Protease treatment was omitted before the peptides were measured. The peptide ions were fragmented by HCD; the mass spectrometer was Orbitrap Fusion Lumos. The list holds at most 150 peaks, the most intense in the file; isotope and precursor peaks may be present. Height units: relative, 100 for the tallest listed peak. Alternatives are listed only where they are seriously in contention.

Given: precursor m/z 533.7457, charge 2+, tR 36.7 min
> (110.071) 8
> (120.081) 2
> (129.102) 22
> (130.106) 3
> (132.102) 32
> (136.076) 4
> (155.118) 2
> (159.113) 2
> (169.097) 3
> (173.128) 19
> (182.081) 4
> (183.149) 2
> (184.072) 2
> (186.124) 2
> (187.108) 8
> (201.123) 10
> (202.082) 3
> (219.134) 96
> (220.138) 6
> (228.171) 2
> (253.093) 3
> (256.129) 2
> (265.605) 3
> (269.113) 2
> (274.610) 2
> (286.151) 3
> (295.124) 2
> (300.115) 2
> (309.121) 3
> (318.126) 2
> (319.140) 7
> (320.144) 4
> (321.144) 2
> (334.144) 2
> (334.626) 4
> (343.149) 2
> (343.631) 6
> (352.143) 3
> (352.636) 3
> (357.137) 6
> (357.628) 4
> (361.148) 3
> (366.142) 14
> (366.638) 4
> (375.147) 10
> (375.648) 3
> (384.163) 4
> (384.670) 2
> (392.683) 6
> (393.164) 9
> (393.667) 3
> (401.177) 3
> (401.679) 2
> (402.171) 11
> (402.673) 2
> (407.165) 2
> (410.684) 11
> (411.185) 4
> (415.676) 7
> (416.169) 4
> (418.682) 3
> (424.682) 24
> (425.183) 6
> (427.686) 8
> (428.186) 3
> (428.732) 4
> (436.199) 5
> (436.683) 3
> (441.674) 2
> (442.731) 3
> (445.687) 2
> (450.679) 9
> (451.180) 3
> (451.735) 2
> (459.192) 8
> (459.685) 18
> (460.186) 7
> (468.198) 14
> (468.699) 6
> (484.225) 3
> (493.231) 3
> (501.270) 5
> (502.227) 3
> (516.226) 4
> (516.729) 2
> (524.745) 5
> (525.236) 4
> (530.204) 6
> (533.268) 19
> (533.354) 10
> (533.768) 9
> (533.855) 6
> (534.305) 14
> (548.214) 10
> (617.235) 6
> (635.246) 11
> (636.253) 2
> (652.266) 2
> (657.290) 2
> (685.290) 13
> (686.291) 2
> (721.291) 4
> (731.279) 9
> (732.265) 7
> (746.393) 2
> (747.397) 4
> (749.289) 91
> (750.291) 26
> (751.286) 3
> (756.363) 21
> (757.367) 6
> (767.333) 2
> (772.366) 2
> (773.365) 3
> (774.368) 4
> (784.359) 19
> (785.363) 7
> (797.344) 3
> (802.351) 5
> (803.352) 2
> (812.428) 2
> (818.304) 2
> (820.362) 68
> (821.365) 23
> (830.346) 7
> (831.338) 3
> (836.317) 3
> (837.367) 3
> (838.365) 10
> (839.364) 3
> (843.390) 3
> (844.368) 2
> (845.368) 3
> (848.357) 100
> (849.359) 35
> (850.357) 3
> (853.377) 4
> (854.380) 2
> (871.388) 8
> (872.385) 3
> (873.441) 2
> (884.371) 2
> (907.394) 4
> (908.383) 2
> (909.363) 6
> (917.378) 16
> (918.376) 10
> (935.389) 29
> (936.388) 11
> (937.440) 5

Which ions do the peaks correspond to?
132.102 y1
159.113 internal VS-CO
169.097 internal VS-H2O
184.072 internal SN-H2O
187.108 internal VS
201.123 y2-H2O
202.082 internal SN
219.134 y2
220.138 y2 isotope
265.605 b4-H2O²⁺
274.610 b4²⁺
286.151 b2
309.121 b5-H2O²⁺
318.126 b5²⁺
366.142 b6-H2O²⁺
366.638 b6-NH3²⁺
375.147 b6²⁺
375.648 b6²⁺ isotope
401.177 b3
415.676 b7-H2O²⁺
416.169 b7-NH3²⁺
424.682 b7²⁺
425.183 b7²⁺ isotope
459.192 b8-H2O²⁺
459.685 b8-NH3²⁺
460.186 b8-NH3²⁺ isotope
468.198 b8²⁺
468.699 b8²⁺ isotope
501.270 y5-H2O
524.745 precursor-H2O²⁺
525.236 precursor-NH3²⁺
530.204 b4-H2O
548.214 b4
617.235 b5-H2O
635.246 b5
636.253 b5 isotope
685.290 b6-CH4SO
686.291 b6-CH4SO isotope
721.291 a6
731.279 b6-H2O
732.265 b6-NH3
749.289 b6
750.291 b6 isotope
784.359 b7-CH4SO
785.363 b7-CH4SO isotope
820.362 a7
821.365 a7 isotope
830.346 b7-H2O
831.338 b7-NH3
848.357 b7
849.359 b7 isotope
850.357 b7 2nd isotope
871.388 b8-CH4SO
872.385 b8-CH4SO isotope
873.441 y8-CH4SO
907.394 a8
917.378 b8-H2O
918.376 b8-H2O isotope
935.389 b8
936.388 b8 isotope
937.440 y8

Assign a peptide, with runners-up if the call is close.
ERDM[Oxidation]SNVSL
Confidence in the match: almost certain, 99%
Other possibilities: none

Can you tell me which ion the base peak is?
The ion b7 accounts for m/z 848.357: the first 7 residues (ERDMSNV), charge 1+.

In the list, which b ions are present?
b2, b3, b4, b5, b6, b7 and b8.

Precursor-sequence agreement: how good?
The calculated value is m/z 533.7453, and the resulting error is +0.7 ppm.

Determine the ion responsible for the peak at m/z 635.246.
That peak, m/z 635.246, is b5: the first 5 residues (ERDMS), charge 1+.